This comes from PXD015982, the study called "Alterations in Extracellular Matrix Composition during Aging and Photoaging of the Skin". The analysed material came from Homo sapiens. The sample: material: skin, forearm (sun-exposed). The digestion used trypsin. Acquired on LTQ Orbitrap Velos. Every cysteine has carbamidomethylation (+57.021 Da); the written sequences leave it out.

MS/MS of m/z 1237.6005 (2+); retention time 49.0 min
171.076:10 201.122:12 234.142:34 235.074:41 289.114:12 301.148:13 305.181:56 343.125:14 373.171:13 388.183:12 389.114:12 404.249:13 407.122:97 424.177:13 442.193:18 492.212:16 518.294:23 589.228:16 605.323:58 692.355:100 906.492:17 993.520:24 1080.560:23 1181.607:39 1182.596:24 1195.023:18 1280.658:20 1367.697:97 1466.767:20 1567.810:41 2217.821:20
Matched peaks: [(234.142, "y2"), (305.181, "y3"), (404.249, "y4"), (518.294, "y5"), (605.323, "y6"), (692.355, "y7"), (906.492, "y9"), (993.520, "y10"), (1080.560, "y11"), (1181.607, "y12"), (1280.658, "y13"), (1367.697, "y14"), (1466.767, "y15"), (1567.810, "y16"), (235.074, "b2"), (407.122, "b4"), (171.076, "b2-CH4SO"), (343.125, "b4-CH4SO"), (389.114, "b4-H2O"), (589.228, "b6-H2O"), (201.122, "int(LS)"), (289.114, "int(SSN)"), (301.148, "int(SNV)"), (373.171, "int(SGDL)"), (388.183, "int(SSNV)")]
Top candidate: M(ox)SGDLSSNVTVSVTSSTISSNVASK [confident, 98%]
Modified residues: oxidation on M1; Precursor error: +0.4 ppm; Explained intensity: 88%; Bonds covered: 16 of 24; Measured neutral mass: 2473.186 Da; Order not fixed by the main ion series: M1-S2, G3-D4, L5-V9, T17-I18, S24-K25